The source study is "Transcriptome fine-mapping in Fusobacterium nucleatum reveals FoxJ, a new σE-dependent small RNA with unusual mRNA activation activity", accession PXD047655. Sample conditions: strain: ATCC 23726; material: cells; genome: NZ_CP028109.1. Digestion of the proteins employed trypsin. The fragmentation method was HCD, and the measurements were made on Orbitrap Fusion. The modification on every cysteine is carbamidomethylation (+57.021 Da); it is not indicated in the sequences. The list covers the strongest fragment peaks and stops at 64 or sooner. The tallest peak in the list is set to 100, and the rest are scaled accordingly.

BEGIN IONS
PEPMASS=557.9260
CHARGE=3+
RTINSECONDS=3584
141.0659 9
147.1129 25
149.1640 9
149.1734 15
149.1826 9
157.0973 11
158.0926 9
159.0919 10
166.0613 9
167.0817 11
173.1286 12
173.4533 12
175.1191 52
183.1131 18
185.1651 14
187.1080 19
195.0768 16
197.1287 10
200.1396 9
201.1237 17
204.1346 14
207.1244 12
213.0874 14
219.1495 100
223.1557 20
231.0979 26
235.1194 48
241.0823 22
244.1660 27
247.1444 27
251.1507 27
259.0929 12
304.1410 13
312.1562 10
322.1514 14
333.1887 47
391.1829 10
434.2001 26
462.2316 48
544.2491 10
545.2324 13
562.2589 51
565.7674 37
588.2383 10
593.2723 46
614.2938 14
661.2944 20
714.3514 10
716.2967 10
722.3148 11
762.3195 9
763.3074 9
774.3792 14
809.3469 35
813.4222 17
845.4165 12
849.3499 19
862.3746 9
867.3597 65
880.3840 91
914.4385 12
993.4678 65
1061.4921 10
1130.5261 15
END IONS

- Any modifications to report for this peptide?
  No, there is none to report.

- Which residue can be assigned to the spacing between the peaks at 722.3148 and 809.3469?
  Subtraction gives 87.0321, which matches the residue mass of serine (S) (87.0320).

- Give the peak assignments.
  158.0926 [y1-17] | 175.1191 [y1] | 187.1080 [VS internal] | 207.1244 [PH-28 internal] | 223.1557 [HL-28 internal] | 231.0979 [a2] | 235.1194 [PH internal] | 241.0823 [b2-18] | 251.1507 [HL internal] | 259.0929 [b2] | 304.1410 [SPH-18 internal] | 322.1514 [SPH internal] | 333.1887 [y3] | 462.2316 [y4] | 565.7674 [y10(2+)] | 593.2723 [y5] | 614.2938 [y11(2+)] | 661.2944 [b6-18] | 722.3148 [y6] | 774.3792 [b7-18] | 809.3469 [y7] | 845.4165 [b8-18] | 862.3746 [y8-18] | 880.3840 [y8] | 993.4678 [y9] | 1061.4921 [b10-18] | 1130.5261 [y10]

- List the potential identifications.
  EEVSPHLASEMEGTR
Confidence in the match: very high, 99%
Not ruled out: none